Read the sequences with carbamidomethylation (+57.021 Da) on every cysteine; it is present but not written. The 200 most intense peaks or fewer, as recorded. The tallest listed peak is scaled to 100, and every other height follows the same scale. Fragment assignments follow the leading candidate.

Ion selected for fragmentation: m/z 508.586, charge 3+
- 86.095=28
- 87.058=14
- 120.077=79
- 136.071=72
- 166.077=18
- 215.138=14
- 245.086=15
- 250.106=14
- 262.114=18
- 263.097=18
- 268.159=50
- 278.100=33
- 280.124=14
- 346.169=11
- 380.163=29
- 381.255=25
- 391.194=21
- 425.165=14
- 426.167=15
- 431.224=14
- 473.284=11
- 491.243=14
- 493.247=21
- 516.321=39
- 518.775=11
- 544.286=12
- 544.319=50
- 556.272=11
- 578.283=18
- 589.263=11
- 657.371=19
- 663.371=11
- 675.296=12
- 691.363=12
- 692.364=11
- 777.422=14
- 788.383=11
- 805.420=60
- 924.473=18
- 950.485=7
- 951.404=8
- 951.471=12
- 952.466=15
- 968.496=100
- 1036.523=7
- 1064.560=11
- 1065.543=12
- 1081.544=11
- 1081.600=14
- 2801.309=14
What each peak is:
280.124: y2 +NF
556.272: y4 +IY
381.255: b4
544.319: b5 +Y
805.420: b7 +FN
968.496: b8 +Y
426.167: y3-17
788.383: b7-17
950.485: b8-18
951.471: b8-17
1064.560: b9-17
516.321: a5
86.095: Imm-L/I
Putative peptide: LPVAYFNYIYNF [90%]
Backbone bonds with an ion: 5 of 11
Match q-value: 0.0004
Stretches of unproven order: L1-A4, F6-N7, I9-Y10, N11-F12

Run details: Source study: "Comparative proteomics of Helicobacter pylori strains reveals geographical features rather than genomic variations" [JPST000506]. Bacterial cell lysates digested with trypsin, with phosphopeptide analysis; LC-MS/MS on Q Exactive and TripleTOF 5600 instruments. Sample details: organism: Helicobacter pylori. Proteins were subjected to digestion with trypsin.